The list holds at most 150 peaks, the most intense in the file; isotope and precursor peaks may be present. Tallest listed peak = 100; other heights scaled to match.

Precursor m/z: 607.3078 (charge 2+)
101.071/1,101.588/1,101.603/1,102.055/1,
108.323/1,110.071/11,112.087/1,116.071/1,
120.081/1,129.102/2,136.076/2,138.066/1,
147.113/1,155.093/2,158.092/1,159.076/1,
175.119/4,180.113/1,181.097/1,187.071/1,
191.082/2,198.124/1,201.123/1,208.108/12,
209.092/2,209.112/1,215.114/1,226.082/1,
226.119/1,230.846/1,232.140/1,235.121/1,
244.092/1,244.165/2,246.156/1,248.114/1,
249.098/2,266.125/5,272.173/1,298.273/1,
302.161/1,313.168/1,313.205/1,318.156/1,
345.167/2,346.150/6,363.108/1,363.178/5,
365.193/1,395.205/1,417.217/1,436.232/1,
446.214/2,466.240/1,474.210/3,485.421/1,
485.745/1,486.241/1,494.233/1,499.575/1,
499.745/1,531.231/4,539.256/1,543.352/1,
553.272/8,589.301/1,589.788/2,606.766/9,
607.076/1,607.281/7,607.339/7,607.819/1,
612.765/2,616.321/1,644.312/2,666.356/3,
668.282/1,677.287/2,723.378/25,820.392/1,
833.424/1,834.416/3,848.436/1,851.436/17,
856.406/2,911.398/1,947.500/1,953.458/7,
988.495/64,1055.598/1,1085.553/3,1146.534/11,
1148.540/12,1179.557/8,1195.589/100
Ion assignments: y9 at 988.495; y7 at 723.378; y8 at 851.436; b2-18 at 208.108; immonium H at 110.071; y5 at 553.272; b3-17 at 346.150; HQ internal at 266.125; b3 at 363.178; b5-17 at 531.231; y1 at 175.119; b4-17 at 474.210; y6 at 666.356; y8-17 at 834.416; y10 at 1085.553; immonium Y at 136.076; b2-17 at 209.092; b6-17 at 644.312; b3-18 at 345.167; y3 at 395.205; y1-17 at 158.092; y2 at 232.140; y4 at 466.240; y9-18^2 at 485.745; SA internal at 159.076; y8-18^2 at 417.217; y8-18 at 833.424; HQGI internal at 436.232; y2-17 at 215.114; a1 at 101.071; b2-18 iso1 at 209.112; immonium R-17 at 112.087; y9-17^2 at 486.241; a2 at 198.124; PH internal at 235.121; IS internal at 201.123; b2 at 226.119
Top candidate: QPHQGISAYGR
Match confidence: confident
Modifications: none
Formula: C52H80N18O16
Calculated monoisotopic mass: 1212.6000 Da
Share of listed intensity explained: 48%
Backbone bonds with an ion: 10 of 10
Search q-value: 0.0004
Neutral mass: 1212.601 Da

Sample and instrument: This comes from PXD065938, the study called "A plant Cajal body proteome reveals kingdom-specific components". Sample: Nicotiana benthamiana. Sample conditions: material: leaf nuclear fractions and isolated Cajal bodies; extract: fluorescence-activated sorted nuclei and particles, crosslink reversed; method: label-free, Orbitrap Exploris 480, top20 HCD; pooled peak list. The protease here was trypsin. Charge deconvolution was applied to those fragments whose charge was readable.